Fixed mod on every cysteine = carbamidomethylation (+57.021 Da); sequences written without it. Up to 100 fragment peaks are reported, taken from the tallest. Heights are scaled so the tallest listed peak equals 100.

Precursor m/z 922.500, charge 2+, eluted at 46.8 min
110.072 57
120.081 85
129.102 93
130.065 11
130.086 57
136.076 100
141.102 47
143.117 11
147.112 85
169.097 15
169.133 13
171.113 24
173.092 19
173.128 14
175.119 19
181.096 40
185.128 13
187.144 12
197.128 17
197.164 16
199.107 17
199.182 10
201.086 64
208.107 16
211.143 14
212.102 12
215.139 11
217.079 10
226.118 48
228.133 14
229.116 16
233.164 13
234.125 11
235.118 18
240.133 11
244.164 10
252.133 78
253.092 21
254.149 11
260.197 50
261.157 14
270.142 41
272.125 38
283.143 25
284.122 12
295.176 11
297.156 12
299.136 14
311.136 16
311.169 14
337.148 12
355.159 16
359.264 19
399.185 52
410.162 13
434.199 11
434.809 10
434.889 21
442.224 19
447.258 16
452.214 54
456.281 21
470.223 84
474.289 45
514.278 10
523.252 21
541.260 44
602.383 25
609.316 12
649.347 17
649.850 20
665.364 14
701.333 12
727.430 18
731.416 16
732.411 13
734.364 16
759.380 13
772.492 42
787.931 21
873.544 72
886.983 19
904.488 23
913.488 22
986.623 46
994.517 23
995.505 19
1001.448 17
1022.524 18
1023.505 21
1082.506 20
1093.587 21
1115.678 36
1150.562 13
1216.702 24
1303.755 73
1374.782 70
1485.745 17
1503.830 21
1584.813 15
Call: APTAEASTELTGLKDVIK
Confidence: 99%
Formula: C80H138N20O29
Calculated monoisotopic mass: 1842.9939 Da
Share of listed intensity explained: 59%
Cleavages seen: 16 of 17
Protein match: DDB1- and CUL4-associated factor 8 (DCAF8, Q5TAQ9)
Position in protein: 506-523
Taxon: Homo sapiens
Residues whose order the peaks leave open: G12-L13
Peaks accounted for: {"y1": 147.112, "y2": 260.197, "y3": 359.264, "y4": 474.289, "y5": 602.383, "y7": 772.492, "y8": 873.544, "y9": 986.623, "y10": 1115.678, "y11": 1216.702, "y12": 1303.755, "y13": 1374.782, "y14": 1503.830, "y15²⁺": 787.931, "y17²⁺": 886.983, "b2": 169.097, "b3": 270.142, "b5": 470.223, "b6": 541.260, "b15": 1485.745, "b16": 1584.813, "y1-H2O": 129.102, "y1-NH3": 130.086, "y4-H2O": 456.281, "b3-H2O": 252.133, "b5-H2O": 452.214, "b6-H2O": 523.252, "b15-H2O²⁺": 734.364, "a2": 141.102, "precursor-H2O²⁺": 913.488, "int GL-CO": 143.117, "int GL": 171.113, "int TA": 173.092, "int PT-H2O": 181.096, "int LT-CO": 187.144, "int LT-H2O": 197.128, "int PT": 199.107, "int AE": 201.086, "int LT": 215.139, "int AEA": 272.125, "int PTAE": 399.185}

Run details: The sample is from Homo sapiens. Precursor fragmentation: HCD.